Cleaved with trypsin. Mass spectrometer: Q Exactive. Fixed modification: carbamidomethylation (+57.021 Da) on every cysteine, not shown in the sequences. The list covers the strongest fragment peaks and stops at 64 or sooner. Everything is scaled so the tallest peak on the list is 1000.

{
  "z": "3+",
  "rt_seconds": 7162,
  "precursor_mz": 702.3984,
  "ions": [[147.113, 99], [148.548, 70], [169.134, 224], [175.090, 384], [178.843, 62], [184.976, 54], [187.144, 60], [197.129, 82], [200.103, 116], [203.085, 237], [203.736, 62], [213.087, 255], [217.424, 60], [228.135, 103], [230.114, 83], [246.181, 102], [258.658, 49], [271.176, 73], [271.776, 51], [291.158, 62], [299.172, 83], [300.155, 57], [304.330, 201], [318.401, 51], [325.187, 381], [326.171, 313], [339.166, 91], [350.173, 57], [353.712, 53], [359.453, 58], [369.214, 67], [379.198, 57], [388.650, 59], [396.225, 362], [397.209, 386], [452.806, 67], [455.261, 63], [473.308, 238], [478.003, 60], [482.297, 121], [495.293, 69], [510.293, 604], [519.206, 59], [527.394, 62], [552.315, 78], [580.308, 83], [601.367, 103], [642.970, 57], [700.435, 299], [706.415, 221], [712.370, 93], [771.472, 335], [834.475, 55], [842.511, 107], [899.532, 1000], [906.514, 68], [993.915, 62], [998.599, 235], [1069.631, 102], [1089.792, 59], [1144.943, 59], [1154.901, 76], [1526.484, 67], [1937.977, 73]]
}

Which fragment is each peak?
147.113 (y1) | 246.181 (y2) | 473.308 (y4) | 601.367 (y5) | 700.435 (y6) | 771.472 (y7) | 842.511 (y8) | 899.532 (y9) | 998.599 (y10) | 1069.631 (y11) | 203.085 (b2) | 712.370 (b7) | 175.090 (a2) | 200.103 (internal-GAA) | 228.135 (internal-AVG) | 299.172 (internal-VQA) | 300.155 (internal-DLA) | 325.187 (internal-PVQ) | 326.171 (internal-PDL) | 396.225 (internal-PVQA) | 397.209 (internal-PDLA) | 455.261 (internal-VQNL) | 495.293 (internal-PVQAV) | 510.293 (internal-PDLAL) | 552.315 (internal-PVQAVG)

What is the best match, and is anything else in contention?
AMPDLALPVQAVGAAVQNLVK, secure